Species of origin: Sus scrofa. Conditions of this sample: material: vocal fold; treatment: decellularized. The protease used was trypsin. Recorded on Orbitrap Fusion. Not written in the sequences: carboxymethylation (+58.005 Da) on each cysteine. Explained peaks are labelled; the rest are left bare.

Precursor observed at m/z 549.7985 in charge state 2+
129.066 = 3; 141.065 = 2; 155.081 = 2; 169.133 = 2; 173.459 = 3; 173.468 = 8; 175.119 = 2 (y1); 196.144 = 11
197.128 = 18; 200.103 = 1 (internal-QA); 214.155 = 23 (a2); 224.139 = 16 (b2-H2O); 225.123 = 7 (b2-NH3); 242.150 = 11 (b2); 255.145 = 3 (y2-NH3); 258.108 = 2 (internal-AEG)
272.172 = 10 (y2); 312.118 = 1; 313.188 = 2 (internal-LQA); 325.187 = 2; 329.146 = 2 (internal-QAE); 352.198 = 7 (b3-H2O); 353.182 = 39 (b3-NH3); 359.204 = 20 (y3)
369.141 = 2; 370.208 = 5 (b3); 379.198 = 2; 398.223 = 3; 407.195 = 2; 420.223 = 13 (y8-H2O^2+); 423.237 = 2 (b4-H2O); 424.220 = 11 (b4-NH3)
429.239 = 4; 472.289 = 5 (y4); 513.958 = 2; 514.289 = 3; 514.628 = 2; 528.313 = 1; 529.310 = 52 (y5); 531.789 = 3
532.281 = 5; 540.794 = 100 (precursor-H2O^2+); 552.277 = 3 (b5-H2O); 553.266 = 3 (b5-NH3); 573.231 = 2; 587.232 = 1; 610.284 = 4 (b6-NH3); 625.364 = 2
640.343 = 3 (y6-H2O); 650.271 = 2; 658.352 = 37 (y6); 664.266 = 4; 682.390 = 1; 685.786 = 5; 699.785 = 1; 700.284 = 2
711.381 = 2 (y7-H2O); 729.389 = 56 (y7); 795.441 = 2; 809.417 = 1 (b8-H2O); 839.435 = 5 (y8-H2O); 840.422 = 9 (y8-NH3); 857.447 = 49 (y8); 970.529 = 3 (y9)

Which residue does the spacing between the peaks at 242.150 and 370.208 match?
A difference of 128.058 is observed; it matches glutamine (Q), residue mass 128.059.

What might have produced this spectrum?
QLQAEGLSPR, probability 99%

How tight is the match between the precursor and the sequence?
The computed m/z is 549.7987; the error is therefore -0.4 ppm.